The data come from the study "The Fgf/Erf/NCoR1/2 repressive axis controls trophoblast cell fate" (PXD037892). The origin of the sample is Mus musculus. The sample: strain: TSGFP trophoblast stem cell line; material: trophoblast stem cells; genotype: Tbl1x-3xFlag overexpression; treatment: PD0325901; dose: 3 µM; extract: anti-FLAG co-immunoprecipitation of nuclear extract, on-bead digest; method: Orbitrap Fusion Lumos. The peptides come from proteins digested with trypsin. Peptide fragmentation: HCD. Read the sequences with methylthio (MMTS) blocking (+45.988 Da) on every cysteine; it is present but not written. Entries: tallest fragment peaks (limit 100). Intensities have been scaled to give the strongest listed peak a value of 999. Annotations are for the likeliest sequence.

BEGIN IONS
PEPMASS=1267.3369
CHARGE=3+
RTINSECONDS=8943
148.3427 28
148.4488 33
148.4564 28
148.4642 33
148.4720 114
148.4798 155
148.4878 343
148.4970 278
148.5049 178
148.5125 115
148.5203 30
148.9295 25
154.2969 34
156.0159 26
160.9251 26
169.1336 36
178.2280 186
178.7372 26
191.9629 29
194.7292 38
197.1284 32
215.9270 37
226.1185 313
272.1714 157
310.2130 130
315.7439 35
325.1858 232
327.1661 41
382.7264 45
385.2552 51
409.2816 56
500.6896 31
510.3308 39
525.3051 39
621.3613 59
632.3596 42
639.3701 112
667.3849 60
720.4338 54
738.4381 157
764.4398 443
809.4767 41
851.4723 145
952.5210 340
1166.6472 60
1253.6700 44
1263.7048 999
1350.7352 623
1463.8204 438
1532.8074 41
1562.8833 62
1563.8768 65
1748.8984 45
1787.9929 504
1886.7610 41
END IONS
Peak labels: 169.1336 internal PV-CO, 197.1284 internal PV, 226.1185 internal PQ, 272.1714 y2, 310.2130 internal PVL, 325.1858 internal PQV, 327.1661 internal PQT, 382.7264 y7++, 385.2552 y3, 409.2816 internal PVLV, 525.3051 internal PQVLS, 621.3613 b6-H2O, 632.3596 y12++, 639.3701 b6, 667.3849 y6, 720.4338 b7-H2O, 738.4381 b7, 764.4398 y7, 809.4767 b8, 851.4723 y8, 952.5210 y9, 1166.6472 b11, 1253.6700 b12, 1263.7048 y12, 1350.7352 y13, 1463.8204 y14, 1562.8833 y15, 1563.8768 y15 isotope, 1787.9929 y17
Leading candidate: EVTPVLVAQTQSSGPQTSTTPQVLSPTITSPPNALPR
Confidence in the match: 90%
Formula: C165H275N45O57; Mass error: -3.0 ppm; Share of listed intensity explained: 73%; Protein: Cell division cycle protein 27 homolog (Cdc27, A2A6Q5); Location: 341-377; Organism: Mus musculus